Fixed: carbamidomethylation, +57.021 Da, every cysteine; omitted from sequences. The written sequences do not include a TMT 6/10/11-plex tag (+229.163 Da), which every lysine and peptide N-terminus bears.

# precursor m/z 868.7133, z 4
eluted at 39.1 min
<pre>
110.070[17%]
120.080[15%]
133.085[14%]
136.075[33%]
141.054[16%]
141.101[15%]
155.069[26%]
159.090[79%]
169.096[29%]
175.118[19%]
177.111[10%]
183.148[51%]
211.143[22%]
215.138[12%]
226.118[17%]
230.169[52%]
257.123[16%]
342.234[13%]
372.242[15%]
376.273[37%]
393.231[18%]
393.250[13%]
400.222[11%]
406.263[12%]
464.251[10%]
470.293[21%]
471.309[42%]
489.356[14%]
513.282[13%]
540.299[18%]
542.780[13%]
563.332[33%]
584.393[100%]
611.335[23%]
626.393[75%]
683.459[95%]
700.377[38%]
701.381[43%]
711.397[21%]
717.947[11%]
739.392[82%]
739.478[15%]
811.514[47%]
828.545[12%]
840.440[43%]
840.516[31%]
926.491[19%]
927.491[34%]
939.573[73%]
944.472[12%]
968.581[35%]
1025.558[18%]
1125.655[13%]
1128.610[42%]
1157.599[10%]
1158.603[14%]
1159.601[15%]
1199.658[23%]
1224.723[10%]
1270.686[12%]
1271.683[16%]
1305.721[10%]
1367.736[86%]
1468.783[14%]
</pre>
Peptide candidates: {"AAVLVQQWVSYADTELTPAACGATLPALGLR": "99%"}
Calculated monoisotopic mass: 3470.8435 Da; Error: -5.6 ppm; Explained intensity: 59%; Backbone bonds with an ion: 18 of 30; Measured neutral mass: 3470.824 Da; Order not shown by the fragments: A1-A2, S10-L16, G22-A23, P26-L30
Identified fragments: [(136.075, "imm. Y"), (141.101, "internal PA-CO"), (159.090, "imm. W"), (169.096, "internal PA"), (175.118, "y1"), (183.148, "internal LP-CO"), (211.143, "internal LP"), (215.138, "internal LT"), (230.169, "whole tag"), (257.123, "internal QQ"), (372.242, "b2"), (471.309, "b3"), (584.393, "b4"), (626.393, "y6"), (683.459, "b5"), (739.478, "y7"), (811.514, "b6"), (840.516, "y8"), (939.573, "b7"), (968.581, "y10"), (1125.655, "b8"), (1128.610, "y11"), (1199.658, "y12"), (1224.723, "b9"), (1270.686, "y13"), (1271.683, "y13 isotope"), (1367.736, "y14"), (1468.783, "y15")]

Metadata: For digestion, trypsin was used. Note that fragmentation was by HCD.